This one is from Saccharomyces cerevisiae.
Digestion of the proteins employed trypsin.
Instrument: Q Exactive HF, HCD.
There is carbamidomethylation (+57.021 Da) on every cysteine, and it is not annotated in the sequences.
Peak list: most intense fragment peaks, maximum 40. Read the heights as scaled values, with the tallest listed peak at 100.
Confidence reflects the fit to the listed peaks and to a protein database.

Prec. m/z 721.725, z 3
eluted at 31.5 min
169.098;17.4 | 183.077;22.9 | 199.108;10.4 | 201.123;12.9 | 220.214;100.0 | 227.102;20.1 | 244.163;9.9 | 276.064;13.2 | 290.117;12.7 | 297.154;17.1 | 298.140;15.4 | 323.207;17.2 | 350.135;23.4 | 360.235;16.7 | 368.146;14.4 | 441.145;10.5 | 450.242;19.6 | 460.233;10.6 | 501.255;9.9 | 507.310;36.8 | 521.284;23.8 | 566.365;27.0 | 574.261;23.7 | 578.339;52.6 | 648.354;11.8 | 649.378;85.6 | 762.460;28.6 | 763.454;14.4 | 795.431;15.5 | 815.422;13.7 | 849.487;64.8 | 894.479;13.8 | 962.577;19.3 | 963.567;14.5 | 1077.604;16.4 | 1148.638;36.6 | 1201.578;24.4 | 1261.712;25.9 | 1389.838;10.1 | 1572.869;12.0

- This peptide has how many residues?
  20 residues long.

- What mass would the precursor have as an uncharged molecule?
  In daltons, 2162.153, from (m/z − 1.00728) × 3.

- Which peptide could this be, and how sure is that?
  [Acetyl]-SAPAQNYKIADISLAAFGRK
How sure: 0.99

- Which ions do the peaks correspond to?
  m/z 360.24: y3
m/z 578.34: y5
m/z 649.38: y6
m/z 762.46: y7
m/z 849.49: y8
m/z 962.58: y9
m/z 1077.60: y10
m/z 1148.64: y11
m/z 1261.71: y12
m/z 298.14: b3
m/z 1201.58: b11
m/z 183.08: b2-H2O
m/z 169.10: int. AP
m/z 201.12: int. IS
m/z 297.15: int. PAQ
m/z 574.26: int. PAQNY

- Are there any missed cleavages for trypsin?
  Missed cleavage count: 2; located after K8 and R19.

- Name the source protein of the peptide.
  Adenosylhomocysteinase (SAH1, P39954), residues 2 to 21.